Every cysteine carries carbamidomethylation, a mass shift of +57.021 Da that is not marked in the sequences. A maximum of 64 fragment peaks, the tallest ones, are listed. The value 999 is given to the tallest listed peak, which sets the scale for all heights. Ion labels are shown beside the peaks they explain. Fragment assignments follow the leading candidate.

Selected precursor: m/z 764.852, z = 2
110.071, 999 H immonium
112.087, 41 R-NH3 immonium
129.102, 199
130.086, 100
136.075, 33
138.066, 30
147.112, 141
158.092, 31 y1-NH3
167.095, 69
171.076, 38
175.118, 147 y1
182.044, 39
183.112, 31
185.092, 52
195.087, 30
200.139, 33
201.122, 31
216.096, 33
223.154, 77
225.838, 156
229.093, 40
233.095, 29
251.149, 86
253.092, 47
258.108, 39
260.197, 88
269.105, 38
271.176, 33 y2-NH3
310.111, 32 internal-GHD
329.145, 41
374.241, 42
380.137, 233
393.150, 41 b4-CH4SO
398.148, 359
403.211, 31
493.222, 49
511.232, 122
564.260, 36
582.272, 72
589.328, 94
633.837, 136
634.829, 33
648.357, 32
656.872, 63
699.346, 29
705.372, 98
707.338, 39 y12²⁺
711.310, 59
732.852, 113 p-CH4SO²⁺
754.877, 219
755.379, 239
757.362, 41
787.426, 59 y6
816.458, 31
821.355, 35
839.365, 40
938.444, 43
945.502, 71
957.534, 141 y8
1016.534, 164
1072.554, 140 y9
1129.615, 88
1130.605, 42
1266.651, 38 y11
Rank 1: DM(ox)GHDGIQEEILR [99%]
Modifications: oxidation on M2; Formula: C62H101N19O24S; Calculated monoisotopic mass: 1527.6988 Da; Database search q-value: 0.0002; Protein: Chromatin-remodeling ATPase INO80 (INO80, Q9ULG1); Location: 404-416; Taxon: Homo sapiens; Residues whose order the peaks leave open: G3-H4, G6-I7, Q8-L12

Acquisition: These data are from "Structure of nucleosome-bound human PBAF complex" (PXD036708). The sample was obtained from Homo sapiens. Recorded for this sample: strain: Expi293F; material: purified recombinant PBAF complex bound to acetylated nucleosome; treatment: DSS cross-linking with ADP-BeF3. The sample was digested using trypsin. Mass spectrometer: Q Exactive. Fragmentation method: HCD.